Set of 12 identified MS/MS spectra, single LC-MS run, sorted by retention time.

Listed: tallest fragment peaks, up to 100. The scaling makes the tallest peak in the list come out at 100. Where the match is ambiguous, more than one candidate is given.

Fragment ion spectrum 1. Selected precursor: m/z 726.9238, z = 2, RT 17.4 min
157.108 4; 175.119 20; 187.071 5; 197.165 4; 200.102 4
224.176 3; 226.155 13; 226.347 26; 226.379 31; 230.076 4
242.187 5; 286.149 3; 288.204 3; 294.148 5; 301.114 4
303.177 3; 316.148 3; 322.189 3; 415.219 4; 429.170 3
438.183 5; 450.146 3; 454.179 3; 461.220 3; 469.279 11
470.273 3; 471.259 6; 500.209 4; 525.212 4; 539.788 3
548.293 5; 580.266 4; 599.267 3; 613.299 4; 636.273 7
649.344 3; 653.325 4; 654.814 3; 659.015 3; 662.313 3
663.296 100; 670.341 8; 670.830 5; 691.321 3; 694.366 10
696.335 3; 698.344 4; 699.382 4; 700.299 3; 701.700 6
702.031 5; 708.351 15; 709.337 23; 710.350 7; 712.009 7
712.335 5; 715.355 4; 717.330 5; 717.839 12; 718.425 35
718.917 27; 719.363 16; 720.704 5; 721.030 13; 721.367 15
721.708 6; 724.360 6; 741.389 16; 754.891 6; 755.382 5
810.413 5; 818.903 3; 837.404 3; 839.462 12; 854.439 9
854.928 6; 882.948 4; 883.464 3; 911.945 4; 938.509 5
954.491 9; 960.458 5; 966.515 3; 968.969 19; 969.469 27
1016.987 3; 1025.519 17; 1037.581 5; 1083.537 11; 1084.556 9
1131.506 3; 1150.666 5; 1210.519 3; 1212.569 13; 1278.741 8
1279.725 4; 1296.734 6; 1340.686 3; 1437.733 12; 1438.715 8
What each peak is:
| m/z | ion |
|---|---|
| 157.11 | y1-H2O |
| 175.12 | y1 |
| 286.15 | y2-NH3 |
| 303.18 | y2 |
| 938.51 | b8 |
| 1037.58 | b9 |
| 1150.67 | b10 |
| 1296.73 | y11 |
Peptide matches:
1. RVIANQQQVLQR, 90%
Protein match: Prostate tumor-overexpressed gene 1 protein (PTOV1, Q86YD1)
Location: 392-403

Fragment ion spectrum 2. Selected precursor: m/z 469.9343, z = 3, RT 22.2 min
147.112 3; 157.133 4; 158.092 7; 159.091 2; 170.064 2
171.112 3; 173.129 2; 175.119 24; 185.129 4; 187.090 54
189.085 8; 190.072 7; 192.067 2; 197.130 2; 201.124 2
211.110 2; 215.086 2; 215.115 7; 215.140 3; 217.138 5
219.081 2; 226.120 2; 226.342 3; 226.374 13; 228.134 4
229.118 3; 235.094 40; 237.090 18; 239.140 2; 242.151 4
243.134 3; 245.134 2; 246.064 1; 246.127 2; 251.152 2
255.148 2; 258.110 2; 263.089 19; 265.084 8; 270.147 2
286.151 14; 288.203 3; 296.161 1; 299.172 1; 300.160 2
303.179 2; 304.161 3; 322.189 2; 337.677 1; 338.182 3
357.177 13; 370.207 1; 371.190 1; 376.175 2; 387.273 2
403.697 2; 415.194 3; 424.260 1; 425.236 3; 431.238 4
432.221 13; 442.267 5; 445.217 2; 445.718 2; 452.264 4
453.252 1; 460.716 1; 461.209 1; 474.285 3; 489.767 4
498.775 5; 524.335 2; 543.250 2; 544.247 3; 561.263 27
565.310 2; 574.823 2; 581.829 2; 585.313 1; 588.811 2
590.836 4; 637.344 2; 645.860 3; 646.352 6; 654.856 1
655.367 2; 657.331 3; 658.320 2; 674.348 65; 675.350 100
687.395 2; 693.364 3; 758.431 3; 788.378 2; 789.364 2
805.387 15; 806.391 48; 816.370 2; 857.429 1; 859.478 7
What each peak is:
| m/z | ion |
|---|---|
| 158.09 | y1-NH3 |
| 175.12 | y1 |
| 211.11 | b2-NH3 |
| 228.13 | b2 |
| 288.20 | y2 |
| 299.17 | b3 |
| 387.27 | y3 |
| 489.77 | y8-H2O²⁺ |
| 498.78 | y8²⁺ |
| 524.34 | y4 |
| 581.83 | y10-H2O²⁺ |
| 590.84 | y10²⁺ |
| 645.86 | y11-H2O²⁺ |
| 646.35 | y11-NH3²⁺ |
| 654.86 | y11²⁺ |
| 687.40 | y5 |
| 758.43 | y6 |
| 859.48 | y7 |
Peptide matches:
1. VQALHTAYHVLR, 90%
Protein match: DENN domain-containing protein 4B (DENND4B, O75064)
Location: 790-801
Probably mixed in: MMLEQER (2+, m/z 468.72): b2 263.09, y2 304.16, b3 376.18, y3 432.22, y4 561.26, y5 674.35, y6 805.39

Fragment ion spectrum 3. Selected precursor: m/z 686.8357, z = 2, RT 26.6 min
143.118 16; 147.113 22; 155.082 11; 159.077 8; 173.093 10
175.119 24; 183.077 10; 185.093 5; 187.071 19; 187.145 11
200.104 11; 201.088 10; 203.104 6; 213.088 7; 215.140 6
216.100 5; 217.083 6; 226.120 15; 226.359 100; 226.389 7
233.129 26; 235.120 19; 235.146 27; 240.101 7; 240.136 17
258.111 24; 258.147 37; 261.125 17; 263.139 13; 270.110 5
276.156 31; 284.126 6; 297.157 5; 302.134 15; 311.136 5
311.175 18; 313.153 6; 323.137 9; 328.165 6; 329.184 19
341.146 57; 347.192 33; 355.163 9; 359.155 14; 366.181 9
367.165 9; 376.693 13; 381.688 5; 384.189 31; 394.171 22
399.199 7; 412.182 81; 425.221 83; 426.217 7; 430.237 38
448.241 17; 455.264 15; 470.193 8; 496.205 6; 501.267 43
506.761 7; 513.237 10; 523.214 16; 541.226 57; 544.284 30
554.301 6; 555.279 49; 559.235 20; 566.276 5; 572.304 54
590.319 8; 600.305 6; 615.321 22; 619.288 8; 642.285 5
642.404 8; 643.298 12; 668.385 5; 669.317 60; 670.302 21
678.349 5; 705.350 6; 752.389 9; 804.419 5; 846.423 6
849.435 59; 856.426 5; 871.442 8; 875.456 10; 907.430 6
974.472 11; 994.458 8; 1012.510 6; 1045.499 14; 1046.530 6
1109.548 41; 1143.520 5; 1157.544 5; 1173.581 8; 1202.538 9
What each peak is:
| m/z | ion |
|---|---|
| 175.12 | y1 |
| 183.08 | b2-NH3 |
| 200.10 | b2 |
| 311.14 | b3-NH3 |
| 328.17 | b3 |
| 399.20 | b4 |
| 619.29 | y4 |
| 846.42 | y6 |
| 974.47 | y7 |
| 994.46 | b9-H2O |
| 1045.50 | y8 |
| 1173.58 | y9 |
Peptide matches:
1. AQQAQQVEEWR, 90%
Protein match: Protein Atg16l2 (ATG16L2, Q8NAA4)
Location: 147-157

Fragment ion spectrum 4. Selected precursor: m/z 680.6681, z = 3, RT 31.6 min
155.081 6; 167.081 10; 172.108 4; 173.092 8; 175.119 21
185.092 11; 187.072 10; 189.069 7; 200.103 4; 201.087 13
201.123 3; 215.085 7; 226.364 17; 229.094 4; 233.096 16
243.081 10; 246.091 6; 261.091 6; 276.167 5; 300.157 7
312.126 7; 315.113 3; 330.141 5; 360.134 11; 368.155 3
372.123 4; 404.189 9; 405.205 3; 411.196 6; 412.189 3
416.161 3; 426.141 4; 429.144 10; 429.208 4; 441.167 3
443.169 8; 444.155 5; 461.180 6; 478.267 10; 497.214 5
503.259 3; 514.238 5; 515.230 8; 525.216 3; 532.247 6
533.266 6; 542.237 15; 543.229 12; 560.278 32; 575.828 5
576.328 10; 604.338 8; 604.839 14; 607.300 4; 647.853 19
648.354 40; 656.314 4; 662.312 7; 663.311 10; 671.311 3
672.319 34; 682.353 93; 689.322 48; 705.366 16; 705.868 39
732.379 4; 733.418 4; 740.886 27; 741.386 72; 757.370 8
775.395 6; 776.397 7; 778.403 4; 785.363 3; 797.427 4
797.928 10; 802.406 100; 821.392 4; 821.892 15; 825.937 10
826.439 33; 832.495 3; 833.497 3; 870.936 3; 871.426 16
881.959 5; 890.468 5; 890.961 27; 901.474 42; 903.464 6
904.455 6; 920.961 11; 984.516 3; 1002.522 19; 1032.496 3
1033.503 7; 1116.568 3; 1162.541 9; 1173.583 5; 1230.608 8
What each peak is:
| m/z | ion |
|---|---|
| 175.12 | y1 |
| 233.10 | a2 |
| 243.08 | b2-H2O |
| 261.09 | b2 |
| 372.12 | b3-H2O |
| 429.14 | b4-H2O |
| 575.83 | y13²⁺ |
| 604.34 | y14²⁺ |
| 647.85 | y15²⁺ |
| 705.37 | y16²⁺ |
| 732.38 | y17-NH3²⁺ |
| 740.89 | y17²⁺ |
| 797.43 | y18²⁺ |
| 825.94 | y19²⁺ |
| 890.47 | y20²⁺ |
Peptide matches:
1. EMEGLADSGPGGAGRPAAVAAR, 90%
Protein match: Protein capicua homolog (CIC, Q96RK0)
Location: 531-552
Probably mixed in: MGGNTVIEGVNDR (2+, m/z 681.33): b2 189.07, b3 246.09, b4 360.13, y3 404.19, b5 461.18, y4 503.26, y5 560.28, y6 689.32, y7 802.41, y8 901.47, y9 1002.52, y10 1116.57, y11 1173.58, y12 1230.61

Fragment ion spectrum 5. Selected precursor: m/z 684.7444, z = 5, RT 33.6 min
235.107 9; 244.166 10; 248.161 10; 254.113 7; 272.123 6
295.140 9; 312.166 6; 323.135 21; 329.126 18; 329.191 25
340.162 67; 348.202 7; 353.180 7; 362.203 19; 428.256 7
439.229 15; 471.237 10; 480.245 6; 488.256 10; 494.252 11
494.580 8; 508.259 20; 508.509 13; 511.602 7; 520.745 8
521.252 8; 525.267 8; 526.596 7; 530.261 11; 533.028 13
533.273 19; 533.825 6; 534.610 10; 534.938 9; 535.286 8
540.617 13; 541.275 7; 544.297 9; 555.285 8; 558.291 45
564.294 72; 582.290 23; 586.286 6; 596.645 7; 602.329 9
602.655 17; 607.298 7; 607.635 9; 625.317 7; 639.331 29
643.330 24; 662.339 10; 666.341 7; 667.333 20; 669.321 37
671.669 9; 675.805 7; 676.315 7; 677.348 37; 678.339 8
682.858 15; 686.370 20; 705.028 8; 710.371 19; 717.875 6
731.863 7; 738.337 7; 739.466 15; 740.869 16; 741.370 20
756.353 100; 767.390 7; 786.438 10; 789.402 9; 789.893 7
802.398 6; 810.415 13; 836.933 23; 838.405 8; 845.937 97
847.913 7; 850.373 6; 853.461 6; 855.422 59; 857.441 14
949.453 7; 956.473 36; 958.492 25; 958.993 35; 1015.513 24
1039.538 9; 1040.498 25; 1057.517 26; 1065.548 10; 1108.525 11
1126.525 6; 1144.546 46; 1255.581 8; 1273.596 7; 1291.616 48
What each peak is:
| m/z | ion |
|---|---|
| 235.11 | FS internal |
| 248.16 | y2 |
| 340.16 | PQN internal |
| 348.20 | b3 |
| 353.18 | PPSA internal |
| 362.20 | y3 |
| 439.23 | PQNV internal |
| 488.26 | b5-H2O |
| 511.60 | b16³⁺ |
| 520.75 | y10-NH3²⁺ |
| 521.25 | y10-NH3²⁺ isotope |
| 525.27 | y4 |
| 540.62 | b17³⁺ |
| 564.29 | b18³⁺ |
| 582.29 | y5 |
| 596.65 | b19³⁺ |
| 625.32 | b6-H2O |
| 639.33 | b20³⁺ |
| 643.33 | b6 |
| 669.32 | y6 |
| 677.35 | b21³⁺ |
| 682.86 | b14²⁺ |
| 710.37 | b22³⁺ |
| 738.34 | y7-H2O |
| 756.35 | y7 |
| 810.42 | b17²⁺ |
| 836.93 | b18-H2O²⁺ |
| 845.94 | b18²⁺ |
| 855.42 | y8 |
| 956.47 | y9 |
| 958.49 | b20²⁺ |
| 958.99 | b20²⁺ isotope |
| 1015.51 | b21²⁺ |
| 1040.50 | y10-NH3 |
| 1057.52 | y10 |
| 1144.55 | y11 |
| 1273.60 | y12-H2O |
| 1291.62 | y12 |
Peptide matches:
1. LPHSAHPSGKPPSAPASAPQNVFSTTVSSGYNTK, 99%
Protein match: Partitioning defective 3 homolog (PARD3, Q8TEW0)
Location: 421-454

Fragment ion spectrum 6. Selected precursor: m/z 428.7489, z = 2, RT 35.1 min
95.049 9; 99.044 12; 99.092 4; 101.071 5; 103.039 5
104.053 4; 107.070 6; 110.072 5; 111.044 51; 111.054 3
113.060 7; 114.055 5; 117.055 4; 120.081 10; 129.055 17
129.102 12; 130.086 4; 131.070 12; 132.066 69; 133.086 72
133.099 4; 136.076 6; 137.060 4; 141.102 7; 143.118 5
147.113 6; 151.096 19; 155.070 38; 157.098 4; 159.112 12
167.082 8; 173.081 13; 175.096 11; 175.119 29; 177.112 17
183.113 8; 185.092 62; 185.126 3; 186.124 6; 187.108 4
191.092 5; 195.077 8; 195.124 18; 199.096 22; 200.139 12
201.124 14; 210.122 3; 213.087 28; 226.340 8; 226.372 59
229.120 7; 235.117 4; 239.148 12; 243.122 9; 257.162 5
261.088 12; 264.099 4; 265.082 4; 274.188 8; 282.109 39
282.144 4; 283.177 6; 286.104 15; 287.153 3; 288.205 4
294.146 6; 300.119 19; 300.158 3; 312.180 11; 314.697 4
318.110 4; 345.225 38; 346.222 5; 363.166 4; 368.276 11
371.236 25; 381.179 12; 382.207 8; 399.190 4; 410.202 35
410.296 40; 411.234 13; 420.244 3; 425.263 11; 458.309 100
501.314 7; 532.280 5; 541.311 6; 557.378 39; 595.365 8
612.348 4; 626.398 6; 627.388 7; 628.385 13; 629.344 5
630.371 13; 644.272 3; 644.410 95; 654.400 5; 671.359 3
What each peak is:
| m/z | ion |
|---|---|
| 175.12 | y1 |
| 185.09 | a2 |
| 195.08 | b2-H2O |
| 213.09 | b2 |
| 257.16 | y2-NH3 |
| 274.19 | y2 |
| 282.11 | b3-H2O |
| 300.12 | b3 |
| 345.23 | y3 |
| 371.24 | y7²⁺ |
| 381.18 | b4-H2O |
| 399.19 | b4 |
| 458.31 | y4 |
| 557.38 | y5 |
| 626.40 | y6-H2O |
| 627.39 | y6-NH3 |
| 644.41 | y6 |
Peptide matches:
1. DPSVLAVR, 99%
Protein match: Phosphatidylinositol 4-phosphate 3-kinase C2 domain-containing subunit beta (PIK3C2B, O00750)
Location: 572-579

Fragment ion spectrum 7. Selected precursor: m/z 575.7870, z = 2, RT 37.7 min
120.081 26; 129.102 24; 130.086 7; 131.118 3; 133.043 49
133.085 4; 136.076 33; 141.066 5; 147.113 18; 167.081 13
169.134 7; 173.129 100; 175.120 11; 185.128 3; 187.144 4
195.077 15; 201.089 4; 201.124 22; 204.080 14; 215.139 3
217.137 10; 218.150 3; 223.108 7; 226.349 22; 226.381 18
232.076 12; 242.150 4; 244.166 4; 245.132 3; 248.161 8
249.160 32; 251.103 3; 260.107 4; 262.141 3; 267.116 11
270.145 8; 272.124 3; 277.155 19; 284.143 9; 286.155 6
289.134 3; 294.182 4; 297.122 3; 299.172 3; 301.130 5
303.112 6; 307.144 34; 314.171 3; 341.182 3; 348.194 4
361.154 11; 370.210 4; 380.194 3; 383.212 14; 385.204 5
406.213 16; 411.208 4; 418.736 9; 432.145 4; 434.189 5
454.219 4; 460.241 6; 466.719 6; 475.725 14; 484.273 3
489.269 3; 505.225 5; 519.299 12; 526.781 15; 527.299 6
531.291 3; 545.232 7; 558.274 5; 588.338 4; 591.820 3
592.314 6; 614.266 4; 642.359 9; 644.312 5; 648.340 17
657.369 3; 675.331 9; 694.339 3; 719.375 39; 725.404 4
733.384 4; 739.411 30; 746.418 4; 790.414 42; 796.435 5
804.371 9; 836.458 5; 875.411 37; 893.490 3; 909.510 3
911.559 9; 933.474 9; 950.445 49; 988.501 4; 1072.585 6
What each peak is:
| m/z | ion |
|---|---|
| 129.10 | y1-H2O |
| 130.09 | y1-NH3 |
| 133.04 | imm. C(cam) |
| 147.11 | y1 |
| 173.13 | a2 |
| 201.12 | b2 |
| 272.12 | AAE internal |
| 289.13 | y2-H2O |
| 303.11 | C[+57.0215]AA internal |
| 307.14 | y2 |
| 314.17 | AEL internal |
| 361.15 | b3 |
| 406.21 | y3 |
| 466.72 | y8-H2O²⁺ |
| 475.73 | y8²⁺ |
| 519.30 | y4 |
| 614.27 | b6-H2O |
| 648.34 | y5 |
| 719.38 | y6 |
| 790.41 | y7 |
| 950.45 | y8 |
Peptide matches:
1. SLC[+57.0215]AAELVC[+57.0215]K, 90%

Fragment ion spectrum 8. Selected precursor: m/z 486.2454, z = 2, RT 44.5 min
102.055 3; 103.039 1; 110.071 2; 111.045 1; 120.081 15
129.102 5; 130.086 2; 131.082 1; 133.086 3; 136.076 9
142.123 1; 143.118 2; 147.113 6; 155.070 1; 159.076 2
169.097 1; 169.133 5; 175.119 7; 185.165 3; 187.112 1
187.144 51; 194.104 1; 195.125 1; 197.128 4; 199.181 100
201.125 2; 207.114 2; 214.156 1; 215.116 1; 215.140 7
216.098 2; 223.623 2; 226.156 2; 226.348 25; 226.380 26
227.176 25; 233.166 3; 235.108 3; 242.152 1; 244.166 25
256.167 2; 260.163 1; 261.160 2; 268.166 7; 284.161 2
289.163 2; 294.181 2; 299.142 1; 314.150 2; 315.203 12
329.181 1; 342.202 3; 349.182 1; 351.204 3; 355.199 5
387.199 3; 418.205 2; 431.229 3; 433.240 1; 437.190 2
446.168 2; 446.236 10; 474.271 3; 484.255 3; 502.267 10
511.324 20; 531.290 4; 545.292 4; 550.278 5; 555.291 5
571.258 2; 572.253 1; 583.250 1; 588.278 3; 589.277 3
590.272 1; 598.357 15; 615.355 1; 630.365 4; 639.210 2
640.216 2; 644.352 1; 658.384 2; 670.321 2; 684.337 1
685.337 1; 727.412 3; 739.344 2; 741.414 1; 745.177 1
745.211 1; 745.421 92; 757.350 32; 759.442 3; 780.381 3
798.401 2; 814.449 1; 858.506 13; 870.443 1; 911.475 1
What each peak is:
| m/z | ion |
|---|---|
| 120.08 | imm. F |
| 129.10 | y1-H2O |
| 130.09 | y1-NH3 |
| 136.08 | imm. Y |
| 147.11 | y1 |
| 187.14 | a2 |
| 197.13 | b2-H2O |
| 215.14 | b2 |
| 294.18 | y2 |
| 315.20 | a3 |
| 351.20 | y3 |
| 739.34 | y6-H2O |
| 757.35 | y6 |
| 870.44 | y7 |
Peptide matches:
1. TLQYDGFK, 95%
Protein match: Uncharacterized protein C21orf140 (C21orf140, B9A014)
Location: 35-42
Probably mixed in: HQGNLFTLVPSSR (3+, m/z 485.93): y1 175.12, y3 349.18, b4 437.19, y4 446.24, b5 550.28, y7 759.44, b8 911.48

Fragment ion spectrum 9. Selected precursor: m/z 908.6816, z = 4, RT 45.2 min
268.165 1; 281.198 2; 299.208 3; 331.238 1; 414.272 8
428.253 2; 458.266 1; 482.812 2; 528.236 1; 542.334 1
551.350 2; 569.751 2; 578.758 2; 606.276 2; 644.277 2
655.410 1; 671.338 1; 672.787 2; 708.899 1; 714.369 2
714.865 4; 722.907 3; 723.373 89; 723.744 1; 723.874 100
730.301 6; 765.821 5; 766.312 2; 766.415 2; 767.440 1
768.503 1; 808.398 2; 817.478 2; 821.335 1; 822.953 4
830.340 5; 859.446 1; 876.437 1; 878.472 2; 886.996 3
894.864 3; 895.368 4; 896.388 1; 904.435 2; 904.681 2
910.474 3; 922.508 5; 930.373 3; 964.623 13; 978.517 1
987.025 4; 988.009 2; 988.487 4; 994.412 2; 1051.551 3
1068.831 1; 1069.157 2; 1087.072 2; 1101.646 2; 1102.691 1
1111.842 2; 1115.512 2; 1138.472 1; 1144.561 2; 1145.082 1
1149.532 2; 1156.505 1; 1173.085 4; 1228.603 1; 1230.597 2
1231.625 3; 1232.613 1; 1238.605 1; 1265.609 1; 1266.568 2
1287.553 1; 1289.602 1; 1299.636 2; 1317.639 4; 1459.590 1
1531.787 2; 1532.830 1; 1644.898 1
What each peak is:
| m/z | ion |
|---|---|
| 268.17 | PVA internal |
| 281.20 | b3-H2O |
| 299.21 | b3 |
| 414.27 | y4 |
| 428.25 | b4 |
| 482.81 | y9²⁺ |
| 528.24 | b10²⁺ |
| 542.33 | y5 |
| 551.35 | y10²⁺ |
| 569.75 | b11-H2O²⁺ |
| 578.76 | b11²⁺ |
| 644.28 | b12²⁺ |
| 655.41 | y6 |
| 671.34 | b7 |
| 672.79 | b13²⁺ |
| 708.90 | y13²⁺ |
| 730.30 | b14²⁺ |
| 765.82 | b15²⁺ |
| 766.42 | y14²⁺ |
| 768.50 | y7 |
| 808.40 | b8 |
| 821.34 | b16-H2O²⁺ |
| 822.95 | y15²⁺ |
| 830.34 | b16²⁺ |
| 878.47 | y16-NH3²⁺ |
| 887.00 | y16²⁺ |
| 894.86 | b17²⁺ |
| 895.37 | b17²⁺ isotope |
| 904.44 | prec-NH3⁴⁺ |
| 904.68 | prec-NH3⁴⁺ isotope |
| 922.51 | y17²⁺ |
| 930.37 | b18²⁺ |
| 964.62 | y9 |
| 978.52 | y18-NH3²⁺ |
| 987.03 | y18²⁺ |
| 994.41 | b19²⁺ |
| 1051.55 | y19²⁺ |
| 1068.83 | y30³⁺ |
| 1069.16 | y30³⁺ isotope |
| 1087.07 | y20²⁺ |
| 1111.84 | y31³⁺ |
| 1144.56 | y21²⁺ |
| 1149.53 | y32³⁺ |
| 1156.51 | b11 |
| 1173.09 | y22²⁺ |
| 1238.61 | y23²⁺ |
| 1287.55 | b12 |
| 1459.59 | b14 |
| 1644.90 | y15 |
Peptide matches:
1. GKLEGADHSC[+57.0215]TMGDAEEAQIDDEAHPVLLQPVAK, 99%
Protein match: A-kinase anchor protein 13 (AKAP13, Q12802)
Location: 1160-1193

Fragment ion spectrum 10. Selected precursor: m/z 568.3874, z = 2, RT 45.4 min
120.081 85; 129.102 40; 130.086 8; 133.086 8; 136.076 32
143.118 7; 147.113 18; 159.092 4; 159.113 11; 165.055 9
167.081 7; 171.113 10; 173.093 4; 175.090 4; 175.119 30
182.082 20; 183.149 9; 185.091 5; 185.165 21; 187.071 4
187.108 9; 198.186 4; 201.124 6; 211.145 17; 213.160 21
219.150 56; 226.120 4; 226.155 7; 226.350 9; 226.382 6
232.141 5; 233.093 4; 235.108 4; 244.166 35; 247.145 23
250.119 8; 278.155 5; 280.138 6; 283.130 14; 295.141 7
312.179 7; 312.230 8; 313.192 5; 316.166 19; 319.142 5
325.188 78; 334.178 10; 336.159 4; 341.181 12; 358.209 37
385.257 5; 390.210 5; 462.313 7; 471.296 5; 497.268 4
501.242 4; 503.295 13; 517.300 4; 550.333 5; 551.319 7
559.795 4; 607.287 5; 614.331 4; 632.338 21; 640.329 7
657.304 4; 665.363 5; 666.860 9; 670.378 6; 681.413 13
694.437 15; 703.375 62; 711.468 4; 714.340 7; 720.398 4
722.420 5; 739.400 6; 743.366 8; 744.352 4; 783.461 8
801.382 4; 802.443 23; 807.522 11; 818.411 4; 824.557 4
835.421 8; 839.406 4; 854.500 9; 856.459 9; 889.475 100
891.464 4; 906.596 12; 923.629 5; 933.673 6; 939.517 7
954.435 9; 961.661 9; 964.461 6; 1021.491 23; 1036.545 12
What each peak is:
| m/z | ion |
|---|---|
| 175.12 | y1 |
| 185.17 | a2 |
| 213.16 | b2 |
| 312.23 | b3 |
| 385.26 | y3 |
| 462.31 | y8²⁺ |
| 694.44 | y6-NH3 |
| 711.47 | y6 |
| 807.52 | y7-NH3 |
| 824.56 | y7 |
| 906.60 | y8-NH3 |
| 923.63 | y8 |
| 961.66 | b9 |
Peptide matches:
1. LVVLGIRPIR, 90%
Protein match: Regulator of nonsense transcripts 1 (UPF1, Q92900)
Location: 699-708
Probably mixed in: VPGGSPLGVSLVYSDKK (3+, m/z 568.32): y1 147.11, y5 640.33, b8 665.36, y6 739.40, y8 939.52

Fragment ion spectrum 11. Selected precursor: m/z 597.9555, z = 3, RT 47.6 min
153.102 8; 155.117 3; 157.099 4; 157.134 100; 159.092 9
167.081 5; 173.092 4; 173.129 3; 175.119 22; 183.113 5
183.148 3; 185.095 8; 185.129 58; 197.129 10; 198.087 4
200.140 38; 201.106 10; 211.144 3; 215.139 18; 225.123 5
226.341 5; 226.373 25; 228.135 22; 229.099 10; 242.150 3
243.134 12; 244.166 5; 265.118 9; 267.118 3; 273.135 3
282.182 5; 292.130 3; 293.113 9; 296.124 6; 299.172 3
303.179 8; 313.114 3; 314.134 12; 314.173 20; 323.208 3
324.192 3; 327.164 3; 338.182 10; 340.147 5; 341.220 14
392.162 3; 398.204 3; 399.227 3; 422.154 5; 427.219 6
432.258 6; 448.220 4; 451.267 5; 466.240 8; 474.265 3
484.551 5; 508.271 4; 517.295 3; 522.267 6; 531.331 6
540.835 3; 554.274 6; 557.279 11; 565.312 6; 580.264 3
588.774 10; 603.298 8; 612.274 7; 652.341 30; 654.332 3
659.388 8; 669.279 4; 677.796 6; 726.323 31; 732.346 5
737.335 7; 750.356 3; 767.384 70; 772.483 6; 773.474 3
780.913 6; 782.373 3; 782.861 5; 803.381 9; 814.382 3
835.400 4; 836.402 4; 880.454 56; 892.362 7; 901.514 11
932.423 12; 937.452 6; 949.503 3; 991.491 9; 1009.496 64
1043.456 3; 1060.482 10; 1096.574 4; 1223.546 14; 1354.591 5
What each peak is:
| m/z | ion |
|---|---|
| 175.12 | y1 |
| 200.14 | a2 |
| 228.14 | b2 |
| 292.13 | GSF internal |
| 323.21 | b3-H2O |
| 324.19 | b3-NH3 |
| 341.22 | b3 |
| 392.16 | PMY internal |
| 466.24 | y4 |
| 484.55 | y12³⁺ |
| 603.30 | y5 |
| 612.27 | y10²⁺ |
| 669.28 | y11-NH3²⁺ |
| 677.80 | y11²⁺ |
| 726.32 | y12²⁺ |
| 732.35 | y6 |
| 782.86 | y13²⁺ |
| 803.38 | y7 |
| 932.42 | y8 |
| 1043.46 | y9-NH3 |
| 1060.48 | y9 |
| 1223.55 | y10 |
| 1354.59 | y11 |
Peptide matches:
1. NLLPMYQEAEHGSFR, 99%
Protein match: Run domain Beclin-1-interacting and cysteine-rich domain-containing protein (RUBCN, Q92622)
Location: 550-564

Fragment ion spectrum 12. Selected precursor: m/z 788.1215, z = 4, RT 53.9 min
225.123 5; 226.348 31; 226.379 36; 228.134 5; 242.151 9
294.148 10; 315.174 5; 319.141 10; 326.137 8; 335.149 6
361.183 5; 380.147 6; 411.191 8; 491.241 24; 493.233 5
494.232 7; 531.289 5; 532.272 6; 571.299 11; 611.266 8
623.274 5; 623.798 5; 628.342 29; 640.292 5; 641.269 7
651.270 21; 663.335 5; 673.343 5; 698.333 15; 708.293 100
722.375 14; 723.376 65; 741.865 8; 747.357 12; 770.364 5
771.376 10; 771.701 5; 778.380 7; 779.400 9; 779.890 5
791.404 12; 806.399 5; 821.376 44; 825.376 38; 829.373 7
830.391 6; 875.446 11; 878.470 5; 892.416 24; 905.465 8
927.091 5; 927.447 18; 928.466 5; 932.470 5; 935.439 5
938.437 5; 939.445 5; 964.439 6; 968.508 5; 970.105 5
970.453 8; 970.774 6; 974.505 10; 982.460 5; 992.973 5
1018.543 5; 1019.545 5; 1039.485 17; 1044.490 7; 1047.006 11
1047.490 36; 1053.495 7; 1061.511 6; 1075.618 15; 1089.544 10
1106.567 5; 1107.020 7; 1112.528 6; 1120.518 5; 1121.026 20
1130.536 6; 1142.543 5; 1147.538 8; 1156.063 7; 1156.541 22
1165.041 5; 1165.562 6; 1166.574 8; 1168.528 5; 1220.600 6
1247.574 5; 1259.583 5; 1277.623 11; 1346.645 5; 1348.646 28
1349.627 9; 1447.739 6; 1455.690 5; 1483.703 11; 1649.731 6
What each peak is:
| m/z | ion |
|---|---|
| 225.12 | b2-NH3 |
| 242.15 | b2 |
| 326.14 | y5²⁺ |
| 335.15 | y2 |
| 411.19 | y7²⁺ |
| 491.24 | y4 |
| 611.27 | PPTGEE internal |
| 623.80 | b11-H2O²⁺ |
| 640.29 | b6-H2O |
| 641.27 | b6-NH3 |
| 651.27 | y5 |
| 673.34 | b12-H2O²⁺ |
| 708.29 | y6 |
| 741.87 | b13-H2O²⁺ |
| 821.38 | y7 |
| 825.38 | y15²⁺ |
| 892.42 | y8 |
| 927.09 | y25³⁺ |
| 970.11 | y26³⁺ |
| 982.46 | b18-H2O²⁺ |
| 992.97 | y18²⁺ |
| 1039.49 | y9 |
| 1047.01 | b19-H2O²⁺ |
| 1047.49 | b19-NH3²⁺ |
| 1061.51 | y19²⁺ |
| 1120.52 | b20-H2O²⁺ |
| 1121.03 | b20-NH3²⁺ |
| 1147.54 | b10-H2O |
| 1156.06 | b21-H2O²⁺ |
| 1156.54 | b21-NH3²⁺ |
| 1165.04 | b21²⁺ |
| 1166.57 | y21²⁺ |
| 1168.53 | y10 |
| 1247.57 | b11-NH3 |
| 1346.65 | b12-NH3 |
| 1349.63 | b25-H2O²⁺ |
| 1483.70 | b13-NH3 |
| 1649.73 | y15 |
Peptide matches:
1. QLEGTEC[+57.0215]PLHVVHPPTGEEFALGC[+57.0215]GVC[+57.0215]R, 99%
Protein match: E3 ubiquitin-protein ligase MYCBP2 (MYCBP2, O75592)
Location: 4646-4673

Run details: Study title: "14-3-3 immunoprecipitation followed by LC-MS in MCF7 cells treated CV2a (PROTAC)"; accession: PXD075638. The sample originates from Homo sapiens. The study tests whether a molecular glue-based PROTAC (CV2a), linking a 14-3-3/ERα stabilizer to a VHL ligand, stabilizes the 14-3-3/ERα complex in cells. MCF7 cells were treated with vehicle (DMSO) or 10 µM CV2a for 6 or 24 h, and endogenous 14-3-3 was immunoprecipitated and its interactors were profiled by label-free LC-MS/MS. Recorded for this sample: strain: MCF7; material: cells; extract: pan-14-3-3 immunoprecipitation. Digestion: trypsin. For these measurements the instrument was Orbitrap Exploris 480 and fragmentation was done by HCD.